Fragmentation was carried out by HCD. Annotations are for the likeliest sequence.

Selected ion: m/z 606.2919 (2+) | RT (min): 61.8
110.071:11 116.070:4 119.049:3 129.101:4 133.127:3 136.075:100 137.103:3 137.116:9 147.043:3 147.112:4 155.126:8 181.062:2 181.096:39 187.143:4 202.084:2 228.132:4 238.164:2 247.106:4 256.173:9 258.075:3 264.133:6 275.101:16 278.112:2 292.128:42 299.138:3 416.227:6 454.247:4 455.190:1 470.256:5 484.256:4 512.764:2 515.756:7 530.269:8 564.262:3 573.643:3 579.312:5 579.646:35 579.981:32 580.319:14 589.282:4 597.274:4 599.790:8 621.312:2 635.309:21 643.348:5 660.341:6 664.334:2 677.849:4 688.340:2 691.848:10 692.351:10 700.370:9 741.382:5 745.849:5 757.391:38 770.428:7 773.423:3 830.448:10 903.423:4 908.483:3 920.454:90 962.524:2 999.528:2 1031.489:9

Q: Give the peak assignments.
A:
116.070	y1
136.075	imm(Y)
228.132	int LN
264.133	a2
275.101	b2-NH3
278.112	int YGG
292.128	b2
416.227	y4
455.190	b3
515.756	y10-H2O 2+
530.269	y5
643.348	y6
700.370	y7
757.391	y8
903.423	y9-NH3
920.454	y9
1031.489	y10-NH3

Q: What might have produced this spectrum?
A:
- YQYGGLNSGRP (prob. 0.99)

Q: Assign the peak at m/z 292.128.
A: It is b2 at m/z 292.128: the first 2 residues (YQ), charge 1+.

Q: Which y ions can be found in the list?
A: y1, y4, y5, y6, y7, y8 and y9.

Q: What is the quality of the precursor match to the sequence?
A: Compared with the calculated m/z (606.2938), the error amounts to -3.2 ppm.

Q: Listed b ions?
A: b2 and b3.